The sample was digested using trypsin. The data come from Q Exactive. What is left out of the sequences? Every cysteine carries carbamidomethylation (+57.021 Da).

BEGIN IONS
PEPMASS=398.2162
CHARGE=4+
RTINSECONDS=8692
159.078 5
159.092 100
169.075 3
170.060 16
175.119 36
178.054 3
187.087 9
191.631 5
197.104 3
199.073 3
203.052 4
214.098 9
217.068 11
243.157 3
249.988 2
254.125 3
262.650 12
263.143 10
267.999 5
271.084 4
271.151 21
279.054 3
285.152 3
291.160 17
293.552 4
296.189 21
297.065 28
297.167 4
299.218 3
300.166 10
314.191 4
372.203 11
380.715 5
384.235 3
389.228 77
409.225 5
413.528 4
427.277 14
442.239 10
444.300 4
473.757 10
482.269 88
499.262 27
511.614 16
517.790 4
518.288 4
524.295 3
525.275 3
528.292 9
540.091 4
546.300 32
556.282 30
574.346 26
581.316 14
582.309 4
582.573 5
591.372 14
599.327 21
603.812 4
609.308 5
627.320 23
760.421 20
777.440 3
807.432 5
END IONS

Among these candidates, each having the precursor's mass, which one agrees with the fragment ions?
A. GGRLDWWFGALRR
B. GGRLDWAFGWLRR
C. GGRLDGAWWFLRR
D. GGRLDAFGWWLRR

C
How many b and y ions match? 8 for A, 8 for B, 15 for C and 8 for D.

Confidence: 99%
Marked peaks: 159.092 is imm. W; 175.119 is y1; 243.157 is a3; 254.125 is b3-NH3; 271.151 is b3; 296.189 is y4++; 314.191 is y2-NH3; 380.715 is y5-NH3++; 384.235 is b4; 389.228 is y5++; 427.277 is y3-NH3; 442.239 is int. GRLD; 444.300 is y3; 473.757 is y6-NH3++; 482.269 is y6++; 499.262 is b5; 511.614 is y12+++; 517.790 is y7++; 518.288 is y7++ 13C; 528.292 is a6; 546.300 is y8++; 556.282 is b6; 574.346 is y4-NH3; 591.372 is y4; 599.327 is a7; 603.812 is y9++; 609.308 is b7-H2O; 627.320 is b7; 760.421 is y5-NH3